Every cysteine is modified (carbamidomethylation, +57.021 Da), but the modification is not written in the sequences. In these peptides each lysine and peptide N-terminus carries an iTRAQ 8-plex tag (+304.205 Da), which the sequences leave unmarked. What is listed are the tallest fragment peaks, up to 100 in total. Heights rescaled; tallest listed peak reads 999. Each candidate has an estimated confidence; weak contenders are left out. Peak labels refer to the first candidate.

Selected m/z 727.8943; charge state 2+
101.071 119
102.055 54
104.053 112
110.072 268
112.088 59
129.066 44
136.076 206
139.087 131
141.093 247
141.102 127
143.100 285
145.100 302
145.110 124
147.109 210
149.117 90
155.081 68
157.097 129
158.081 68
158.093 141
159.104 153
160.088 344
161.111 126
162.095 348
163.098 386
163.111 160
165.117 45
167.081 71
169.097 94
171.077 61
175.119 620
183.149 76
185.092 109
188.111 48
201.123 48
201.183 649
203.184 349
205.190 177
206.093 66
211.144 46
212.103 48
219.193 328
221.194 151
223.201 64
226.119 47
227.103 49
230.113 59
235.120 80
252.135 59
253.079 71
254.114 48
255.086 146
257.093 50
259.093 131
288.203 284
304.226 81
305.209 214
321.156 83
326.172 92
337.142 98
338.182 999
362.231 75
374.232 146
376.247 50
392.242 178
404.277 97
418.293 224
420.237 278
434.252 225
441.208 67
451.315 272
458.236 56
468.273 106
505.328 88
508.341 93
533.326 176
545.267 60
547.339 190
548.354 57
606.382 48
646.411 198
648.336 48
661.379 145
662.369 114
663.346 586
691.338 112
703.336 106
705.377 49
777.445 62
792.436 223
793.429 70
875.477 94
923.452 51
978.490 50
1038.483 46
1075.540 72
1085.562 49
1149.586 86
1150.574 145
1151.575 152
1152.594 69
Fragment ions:
  112.088 Imm-R-17
  136.076 Imm-Y
  158.093 y1-17
  175.119 y1
  321.156 y2-17
  326.172 DPL internal
  338.182 y2
  392.242 b1
  505.328 b2
  606.382 b3
  663.346 y5
  792.436 b5
Peptide: SITADPLDYR
Reliability: 98%
Mods: only the fixed ones
Elemental formula: C57[13C]7H103N16[15N]O21
Precursor error: +1.4 ppm
Explained intensity: 22%
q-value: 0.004
Precursor neutral mass: 1453.774 Da
Order not fixed by the main ion series: A4-D5, P6-D8

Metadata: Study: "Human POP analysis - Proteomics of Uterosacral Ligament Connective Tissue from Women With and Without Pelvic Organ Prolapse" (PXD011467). Origin (species): Homo sapiens. The study looks for proteins that differ in uterosacral ligament connective tissue between women with pelvic organ prolapse and control women. Tissue from four prolapse patients and four controls was labelled with iTRAQ, and the labelled samples were pooled and analysed together; candidates were checked by western blot. Recorded for this sample: material: uterosacral ligament connective tissue. Digest: trypsin. The instrument was Q Exactive.